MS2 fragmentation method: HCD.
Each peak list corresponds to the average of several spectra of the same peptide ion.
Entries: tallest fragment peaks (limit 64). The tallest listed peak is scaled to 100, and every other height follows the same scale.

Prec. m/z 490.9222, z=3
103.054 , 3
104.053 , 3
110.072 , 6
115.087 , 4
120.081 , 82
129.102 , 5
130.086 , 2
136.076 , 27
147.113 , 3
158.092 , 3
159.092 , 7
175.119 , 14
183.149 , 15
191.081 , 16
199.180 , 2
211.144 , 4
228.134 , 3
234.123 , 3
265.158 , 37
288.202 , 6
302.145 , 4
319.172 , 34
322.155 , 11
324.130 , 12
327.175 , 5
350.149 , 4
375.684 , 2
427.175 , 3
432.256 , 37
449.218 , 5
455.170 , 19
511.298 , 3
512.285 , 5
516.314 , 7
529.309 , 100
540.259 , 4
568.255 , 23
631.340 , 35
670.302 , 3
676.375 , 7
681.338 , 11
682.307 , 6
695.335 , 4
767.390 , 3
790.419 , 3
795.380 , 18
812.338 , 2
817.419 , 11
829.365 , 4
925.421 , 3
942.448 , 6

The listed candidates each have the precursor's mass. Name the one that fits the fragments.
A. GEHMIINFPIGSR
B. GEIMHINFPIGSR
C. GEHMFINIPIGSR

It is A, GEHMIINFPIGSR.

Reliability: high
Peak identities:
104.053,imm M
110.072,imm H
120.081,imm F
158.092,y1-NH3
175.119,y1
183.149,int PI-CO
211.144,int PI
228.134,int IN
265.158,y5^2+
302.145,y3-NH3
319.172,y3
324.130,b3
427.175,a4
432.256,y4
455.170,b4
511.298,y5-H2O
512.285,y5-NH3
529.309,y5
540.259,a5
568.255,b5
676.375,y6
681.338,b6
767.390,a7
790.419,y7
795.380,b7
925.421,b8-NH3
942.448,b8